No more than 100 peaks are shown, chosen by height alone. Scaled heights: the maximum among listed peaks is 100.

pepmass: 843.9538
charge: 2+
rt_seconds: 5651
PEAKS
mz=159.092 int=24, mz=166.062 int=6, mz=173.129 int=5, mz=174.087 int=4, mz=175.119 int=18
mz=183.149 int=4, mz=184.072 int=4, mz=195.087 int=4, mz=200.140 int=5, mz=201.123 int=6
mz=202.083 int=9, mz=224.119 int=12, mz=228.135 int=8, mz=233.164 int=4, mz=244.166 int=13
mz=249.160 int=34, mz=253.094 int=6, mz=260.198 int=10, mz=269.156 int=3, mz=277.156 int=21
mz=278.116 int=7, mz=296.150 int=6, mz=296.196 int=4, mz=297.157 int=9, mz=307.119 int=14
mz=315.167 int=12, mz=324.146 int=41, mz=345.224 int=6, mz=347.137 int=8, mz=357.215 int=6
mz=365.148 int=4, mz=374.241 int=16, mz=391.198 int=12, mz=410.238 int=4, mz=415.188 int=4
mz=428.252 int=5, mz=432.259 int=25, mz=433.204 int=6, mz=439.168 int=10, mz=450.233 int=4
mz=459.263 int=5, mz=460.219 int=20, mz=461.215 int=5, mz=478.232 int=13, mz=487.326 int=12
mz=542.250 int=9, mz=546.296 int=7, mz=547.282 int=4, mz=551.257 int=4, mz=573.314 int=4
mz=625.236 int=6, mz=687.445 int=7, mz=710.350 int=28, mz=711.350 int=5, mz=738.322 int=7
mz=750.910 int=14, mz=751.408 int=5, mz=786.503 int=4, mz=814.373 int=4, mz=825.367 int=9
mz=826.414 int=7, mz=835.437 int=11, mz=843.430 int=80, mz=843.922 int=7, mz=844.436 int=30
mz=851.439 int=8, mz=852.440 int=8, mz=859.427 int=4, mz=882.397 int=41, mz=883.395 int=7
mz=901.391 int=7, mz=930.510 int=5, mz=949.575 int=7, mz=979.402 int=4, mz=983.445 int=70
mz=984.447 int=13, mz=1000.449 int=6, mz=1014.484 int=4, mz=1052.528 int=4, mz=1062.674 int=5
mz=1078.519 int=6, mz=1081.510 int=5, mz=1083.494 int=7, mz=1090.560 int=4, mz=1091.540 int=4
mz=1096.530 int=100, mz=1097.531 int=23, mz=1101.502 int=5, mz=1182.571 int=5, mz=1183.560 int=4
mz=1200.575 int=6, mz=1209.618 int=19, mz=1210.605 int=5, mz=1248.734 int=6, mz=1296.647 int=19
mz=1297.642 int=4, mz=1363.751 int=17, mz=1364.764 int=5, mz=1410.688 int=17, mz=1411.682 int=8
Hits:
#1 WHDGEIYVTVINLK [good, 90%]
PTMs: none; Elemental formula: C79H119N19O22; Mass error: +9.1 ppm; Intensity explained: 25%; Bond coverage: 11 of 13; Source protein: alpha-glucosidase (BmMal2, D8KY55); Organism: Bombyx mori; Order taken from the database: G4-E5, L13-K14
Ions assigned: 159.09 is W immonium | 260.20 is y2+ | 296.15 is a2+ | 324.15 is b2+ | 357.22 is y3-NH3+ | 374.24 is y3+ | 428.25 is int. TVIN | 439.17 is b3+ | 487.33 is y4+ | 542.25 is b9-H2O++ | 551.26 is b9++ | 625.24 is b5+ | 687.45 is y6+ | 738.32 is b6+ | 750.91 is y13++ | 751.41 is y13++ isotope | 786.50 is y7+ | 835.44 is p-NH3++ | 901.39 is b7+ | 949.58 is y8+ | 1000.45 is b8+ | 1083.49 is b9-H2O+ | 1101.50 is b9+ | 1182.57 is b10-H2O+ | 1200.58 is b10+ | 1248.73 is y11+ | 1363.75 is y12+ | 1364.76 is y12+ isotope | 1410.69 is b12-NH3+ | 1411.68 is b12-NH3+ isotope
Further peaks fit a co-eluting peptide: LYNSILTGDYDSAVR (2+), giving 175.12 is y1+ | 277.16 is b2+ | 345.22 is y3+ | 391.20 is b3+ | 432.26 is y4+ | 478.23 is b4+ | 547.28 is y5+ | 710.35 is y6+ | 882.40 is y8+ | 983.45 is y9+ | 1096.53 is y10+ | 1209.62 is y11+ | 1296.65 is y12+

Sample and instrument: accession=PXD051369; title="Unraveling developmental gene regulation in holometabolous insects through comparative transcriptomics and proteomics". Sample: Bombyx mori. Sample conditions: material: whole animal; time: pupa, day 3 post-pupation; stage: pupa. Digest: trypsin. The spectra come from Orbitrap Exploris 480, and fragmentation was by HCD.